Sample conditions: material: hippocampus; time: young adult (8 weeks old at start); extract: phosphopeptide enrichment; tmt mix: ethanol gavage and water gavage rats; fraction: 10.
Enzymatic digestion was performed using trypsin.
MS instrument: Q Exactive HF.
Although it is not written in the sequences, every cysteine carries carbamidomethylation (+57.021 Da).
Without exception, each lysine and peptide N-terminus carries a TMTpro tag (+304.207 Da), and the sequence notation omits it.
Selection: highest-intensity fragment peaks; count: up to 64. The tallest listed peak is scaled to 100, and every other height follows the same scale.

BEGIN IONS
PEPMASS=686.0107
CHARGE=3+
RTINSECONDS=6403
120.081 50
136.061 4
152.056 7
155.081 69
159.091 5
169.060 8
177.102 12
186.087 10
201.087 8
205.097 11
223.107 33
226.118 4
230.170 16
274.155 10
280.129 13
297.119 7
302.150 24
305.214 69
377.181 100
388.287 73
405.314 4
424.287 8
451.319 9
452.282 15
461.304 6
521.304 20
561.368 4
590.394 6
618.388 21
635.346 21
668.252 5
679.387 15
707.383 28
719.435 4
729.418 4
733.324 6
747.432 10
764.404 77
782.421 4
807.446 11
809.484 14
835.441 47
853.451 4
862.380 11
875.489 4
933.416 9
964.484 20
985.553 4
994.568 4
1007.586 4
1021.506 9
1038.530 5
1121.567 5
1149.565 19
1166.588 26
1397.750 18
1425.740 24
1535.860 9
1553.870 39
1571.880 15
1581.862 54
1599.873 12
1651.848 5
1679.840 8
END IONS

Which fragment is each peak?
imm(F) = 120.081 | internal PG = 155.081 | imm(W) = 159.091 | internal GQ = 186.087 | internal AE = 201.087 | y(2)-H2O = 205.097 | y(2) = 223.107 | y(3) = 280.129 | internal PGF = 302.150 | tag ion = 305.214 | y(4) = 377.181 | a(1) = 424.287 | b(1) = 452.282 | b(2)-H3PO4 = 521.304 | internal QK = 561.368 | internal GQK = 618.388 | b(3)-H3PO4 = 707.383 | internal EGQK = 747.432 | b(4)-H3PO4 = 764.404 | y(5) = 809.484 | b(5)-H3PO4 = 835.441 | b(4) = 862.380 | b(5) = 933.416 | b(6)-H3PO4 = 964.484 | y(7) = 994.568 | b(7)-H3PO4 = 1021.506 | b(8)-H3PO4 = 1149.565 | b(9)-H3PO4 = 1581.862 | a(9) = 1651.848 | b(9) = 1679.840

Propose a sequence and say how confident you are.
FS(ph)WGAEGQKPGFG 99%

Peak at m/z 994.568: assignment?
For m/z 994.568, the assignment is y(7): the last 7 residues (GQKPGFG), charge 1+.

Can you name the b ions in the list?
b1, b4, b5 and b9.

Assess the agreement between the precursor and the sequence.
Taking 686.0110 as the calculated m/z, the error equals -0.5 ppm.

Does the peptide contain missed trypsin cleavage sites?
The peptide contains none.